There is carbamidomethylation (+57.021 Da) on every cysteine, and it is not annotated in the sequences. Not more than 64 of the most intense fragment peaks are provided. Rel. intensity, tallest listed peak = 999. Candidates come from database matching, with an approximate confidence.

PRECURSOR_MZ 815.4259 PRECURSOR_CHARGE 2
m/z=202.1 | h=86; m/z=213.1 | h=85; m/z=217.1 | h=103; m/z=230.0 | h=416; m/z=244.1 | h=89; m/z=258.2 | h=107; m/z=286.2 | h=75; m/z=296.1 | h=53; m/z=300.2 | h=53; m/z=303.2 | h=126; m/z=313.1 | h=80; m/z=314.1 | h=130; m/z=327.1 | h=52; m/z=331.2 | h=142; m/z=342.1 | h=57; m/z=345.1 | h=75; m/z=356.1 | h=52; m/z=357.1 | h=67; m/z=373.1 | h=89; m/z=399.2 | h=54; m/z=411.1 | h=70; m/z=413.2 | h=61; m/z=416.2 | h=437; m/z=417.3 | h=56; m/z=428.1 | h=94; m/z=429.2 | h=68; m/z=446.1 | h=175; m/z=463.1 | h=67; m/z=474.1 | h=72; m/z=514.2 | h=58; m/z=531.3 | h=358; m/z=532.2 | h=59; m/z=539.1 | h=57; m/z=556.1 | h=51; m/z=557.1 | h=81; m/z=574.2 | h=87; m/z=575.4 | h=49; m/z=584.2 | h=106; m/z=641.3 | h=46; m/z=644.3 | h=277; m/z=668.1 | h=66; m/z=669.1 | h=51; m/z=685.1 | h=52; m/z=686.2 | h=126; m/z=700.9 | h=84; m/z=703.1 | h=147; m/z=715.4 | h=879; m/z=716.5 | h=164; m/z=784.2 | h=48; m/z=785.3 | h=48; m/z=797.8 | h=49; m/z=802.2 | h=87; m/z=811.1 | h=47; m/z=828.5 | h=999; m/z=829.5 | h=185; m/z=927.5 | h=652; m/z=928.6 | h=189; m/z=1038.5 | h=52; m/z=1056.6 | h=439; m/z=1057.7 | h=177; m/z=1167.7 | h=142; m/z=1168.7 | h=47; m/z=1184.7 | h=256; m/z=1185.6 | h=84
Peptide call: NDTDQEVIAIDIKR (confidence 99%)
Error: +0.2 ppm | Precursor neutral mass: 1628.837 Da
Identified fragments: y7 = 828.5 | y6 = 715.4 | y8 = 927.5 | y9 = 1056.6 | y3 = 416.2 | b2 = 230.0 | y4 = 531.3 | y5 = 644.3 | y10 = 1184.7 | y8 M+1 = 928.6 | y7 M+1 = 829.5 | y9 M+1 = 1057.7 | b4 = 446.1 | y6 M+1 = 716.5 | b6 = 703.1 | b3 = 331.2 | y10-NH3 = 1167.7 | b3-NH3 = 314.1 | b6-NH3 = 686.2 | y2 = 303.2 | b4-H2O = 428.1 | b5 = 574.2 | b7 = 802.2 | a2 = 202.1 | b2-NH3 = 213.1 | y10 M+1 = 1185.6 | y12++ = 700.9 | b5-NH3 = 557.1 | b3-H2O = 313.1 | y2-NH3 = 286.2 | y4 M+1 = 532.2 | y4-NH3 = 514.2 | y3 M+1 = 417.3 | y3-NH3 = 399.2 | y9-H2O = 1038.5 | b6-H2O = 685.1 | b5-H2O = 556.1 | b7-NH3 = 785.3 | b7-H2O = 784.2 | y10-NH3 M+1 = 1168.7

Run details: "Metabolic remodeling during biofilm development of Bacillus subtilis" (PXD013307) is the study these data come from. Species of origin: Bacillus subtilis subsp. subtilis NCIB 3610 = ATCC 6051 = DSM 10. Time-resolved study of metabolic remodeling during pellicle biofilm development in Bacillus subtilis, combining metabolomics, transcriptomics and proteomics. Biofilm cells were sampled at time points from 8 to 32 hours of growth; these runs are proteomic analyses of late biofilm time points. Sample details: strain: NCIB 3610; material: pellicle biofilm cells; time: 28 h. The proteins were cleaved with trypsin. Method used for fragmentation: HCD. Fragment masses are of low resolution, good to about 0.5 m/z.